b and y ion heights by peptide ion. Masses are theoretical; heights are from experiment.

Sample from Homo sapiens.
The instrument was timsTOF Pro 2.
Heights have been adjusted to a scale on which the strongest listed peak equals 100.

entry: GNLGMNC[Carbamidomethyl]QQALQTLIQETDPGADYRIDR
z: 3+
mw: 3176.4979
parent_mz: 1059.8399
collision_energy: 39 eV
"m/z (Th)","rel. int.","Ion"
"361.701","21","y5²⁺"
"473.218","13","b5"
"531.770","100","y9²⁺"
"589.283","22","y10²⁺"
"639.807","5","y11²⁺"
"704.329","26","y12²⁺"
"747.291","5","b7"
"824.900","24","y14²⁺"
"931.966","20","y16²⁺"
"965.480","22","y8"
"995.995","30","y17²⁺"
"1003.408","13","b9"
"1062.533","23","y9"
"1074.446","11","b10"
"1088.056","15","y19²⁺"
"1152.085","5","y20²⁺"
"1187.530","11","b11"
"1216.114","24","y21²⁺"
"1296.130","24","y22²⁺"
"1353.151","19","y23²⁺"
"1418.671","22","y24²⁺"
"1447.182","17","y25²⁺"

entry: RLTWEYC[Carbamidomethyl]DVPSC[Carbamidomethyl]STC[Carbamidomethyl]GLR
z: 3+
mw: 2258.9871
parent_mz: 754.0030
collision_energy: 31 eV
"m/z (Th)","rel. int.","Ion"
"270.192","5","b2"
"343.685","9","b5²⁺"
"345.224","7","y3"
"371.240","11","b3"
"425.216","4","b6²⁺"
"427.186","15","y7²⁺"
"470.702","4","y8²⁺"
"505.232","5","b7²⁺"
"505.255","11","y4"
"519.229","100","y9²⁺"
"557.319","12","b4"
"562.745","20","b8²⁺"
"568.763","19","y10²⁺"
"606.303","5","y5"
"612.279","12","b9²⁺"
"660.806","13","b10²⁺"
"686.362","14","b5"
"693.335","14","y6"
"706.292","7","y12²⁺"
"787.823","5","y13²⁺"
"849.425","23","b6"
"852.345","6","y14²⁺"
"853.365","14","y7"
"940.398","10","y8"
"986.903","7","b16²⁺"
"995.908","10","y16²⁺"
"1009.456","3","b7"
"1037.450","91","y9"
"1124.483","35","b8"
"1136.519","4","y10"
"1223.551","16","b9"
"1251.546","4","y11"
"1407.636","4","b11"
"1411.576","2","y12"

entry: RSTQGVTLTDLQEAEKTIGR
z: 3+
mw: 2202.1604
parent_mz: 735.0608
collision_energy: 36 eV
"m/z (Th)","rel. int.","Ion"
"287.687","63","y5²⁺"
"315.172","41","b6²⁺"
"352.208","63","y6²⁺"
"473.247","29","b4"
"516.278","13","y9²⁺"
"572.820","45","y10²⁺"
"574.367","58","y5"
"630.333","28","y11²⁺"
"650.846","100","b12²⁺"
"680.857","14","y12²⁺"
"715.368","29","b13²⁺"
"730.384","27","b7"
"737.399","37","y13²⁺"
"774.447","47","y7"
"903.489","28","y8"
"944.516","28","b9"
"980.521","33","y18²⁺"
"1031.548","47","y9"
"1059.543","43","b10"
"1144.632","27","y10"
"1172.627","49","b11"
"1300.686","14","b12"